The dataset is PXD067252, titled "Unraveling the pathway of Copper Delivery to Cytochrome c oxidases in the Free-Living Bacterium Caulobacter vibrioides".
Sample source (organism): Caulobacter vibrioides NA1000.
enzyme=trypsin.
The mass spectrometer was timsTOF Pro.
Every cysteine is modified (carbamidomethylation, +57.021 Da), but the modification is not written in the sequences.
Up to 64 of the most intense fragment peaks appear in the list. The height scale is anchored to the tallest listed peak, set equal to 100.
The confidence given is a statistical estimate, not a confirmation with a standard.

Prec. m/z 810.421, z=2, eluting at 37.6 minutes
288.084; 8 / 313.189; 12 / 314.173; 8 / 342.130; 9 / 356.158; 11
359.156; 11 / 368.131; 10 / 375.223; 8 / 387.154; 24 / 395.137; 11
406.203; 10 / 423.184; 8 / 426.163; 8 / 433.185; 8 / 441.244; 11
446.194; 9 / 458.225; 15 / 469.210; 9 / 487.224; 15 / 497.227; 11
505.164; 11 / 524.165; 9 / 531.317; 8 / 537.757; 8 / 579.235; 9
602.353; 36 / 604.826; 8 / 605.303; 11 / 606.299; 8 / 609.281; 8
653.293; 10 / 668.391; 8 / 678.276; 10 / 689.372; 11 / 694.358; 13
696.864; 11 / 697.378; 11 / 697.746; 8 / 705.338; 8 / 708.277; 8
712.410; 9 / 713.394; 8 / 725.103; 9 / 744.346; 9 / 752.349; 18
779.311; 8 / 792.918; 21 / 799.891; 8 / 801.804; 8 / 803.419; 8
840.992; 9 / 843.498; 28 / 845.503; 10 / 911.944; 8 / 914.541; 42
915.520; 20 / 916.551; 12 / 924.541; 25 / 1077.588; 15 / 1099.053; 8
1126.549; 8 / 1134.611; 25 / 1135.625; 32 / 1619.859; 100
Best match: VDDGVGYALQAGVN[Deamidated]IK
How sure: strong
Mods: deamidation on N14
Backbone bonds with an ion: 8 of 15
Source protein: OmpW family outer membrane cation channel (ompW, A0A0H3C811)
Position in protein: 153-168
Taxon: Caulobacter vibrioides
Measured neutral mass: 1618.827 Da
Residues whose order the peaks leave open: V1-G4, L9-Q10, G12-V13, N14-K16
What each peak is:
- 375.223: y3 +N[Deamidated]IK
- 531.317: y5 +GV
- 602.353: y6 +A
- 843.498: y8 +LQ
- 914.541: y9 +A
- 1077.588: y10 +Y
- 1134.611: y11 +G
- 387.154: b4
- 713.394: y7-NH3
- 694.358: y14-H2O(2+)
- 359.156: a4
- 288.084: int. DDG
- 313.189: int. ALQ